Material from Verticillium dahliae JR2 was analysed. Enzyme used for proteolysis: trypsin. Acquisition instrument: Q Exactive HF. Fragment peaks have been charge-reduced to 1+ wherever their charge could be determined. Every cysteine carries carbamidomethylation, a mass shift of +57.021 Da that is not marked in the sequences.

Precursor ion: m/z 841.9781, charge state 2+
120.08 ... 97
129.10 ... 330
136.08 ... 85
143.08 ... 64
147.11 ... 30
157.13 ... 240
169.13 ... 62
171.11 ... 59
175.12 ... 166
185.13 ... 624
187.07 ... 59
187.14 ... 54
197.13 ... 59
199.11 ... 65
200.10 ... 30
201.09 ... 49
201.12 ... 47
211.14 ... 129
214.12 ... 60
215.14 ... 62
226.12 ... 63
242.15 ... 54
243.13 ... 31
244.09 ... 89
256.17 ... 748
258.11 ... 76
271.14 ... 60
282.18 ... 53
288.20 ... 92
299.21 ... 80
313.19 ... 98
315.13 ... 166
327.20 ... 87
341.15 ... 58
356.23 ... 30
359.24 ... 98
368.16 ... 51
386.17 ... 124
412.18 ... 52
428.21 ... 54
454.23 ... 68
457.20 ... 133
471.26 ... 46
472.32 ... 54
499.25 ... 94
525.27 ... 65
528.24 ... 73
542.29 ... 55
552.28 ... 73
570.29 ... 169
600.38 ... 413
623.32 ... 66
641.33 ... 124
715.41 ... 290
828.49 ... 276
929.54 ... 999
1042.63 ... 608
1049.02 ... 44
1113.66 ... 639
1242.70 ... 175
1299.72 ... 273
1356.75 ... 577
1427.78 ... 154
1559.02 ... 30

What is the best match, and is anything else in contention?
LAAAGGEAITLDQLALR 99%

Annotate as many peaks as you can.
143.08 = int AA, 157.13 = a2, 175.12 = y1, 185.13 = b2, 187.07 = int GE, 187.14 = int IT-CO, 197.13 = int IT-H2O, 200.10 = int AAG, 201.09 = int EA, 214.12 = int AAA, 215.14 = int IT, 242.15 = int QL, 244.09 = int DQ, 256.17 = b3, 258.11 = int GEA, 271.14 = int AAAG, 288.20 = y2, 299.21 = a4, 313.19 = int QLA, 315.13 = int AGGE, 327.20 = b4, 359.24 = y3, 428.21 = int DQLA, 472.32 = y4, 542.29 = a7, 552.28 = b7-H2O, 570.29 = b7, 600.38 = y5, 623.32 = b8-H2O, 641.33 = b8, 715.41 = y6, 828.49 = y7, 929.54 = y8, 1042.63 = y9, 1113.66 = y10, 1242.70 = y11, 1299.72 = y12, 1356.75 = y13, 1427.78 = y14

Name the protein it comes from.
Large ribosomal subunit protein uL15/eL18 domain-containing protein (BJF96_g996, A0A2J8CGE8), residues 111 to 127.

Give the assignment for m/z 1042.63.
The ion observed at m/z 1042.63 is y9. It represents the last 9 residues (ITLDQLALR), charge 1+.

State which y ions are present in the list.
y1, y2, y3, y4, y5, y6, y7, y8, y9, y10, y11, y12, y13 and y14.

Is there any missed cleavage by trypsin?
None were missed.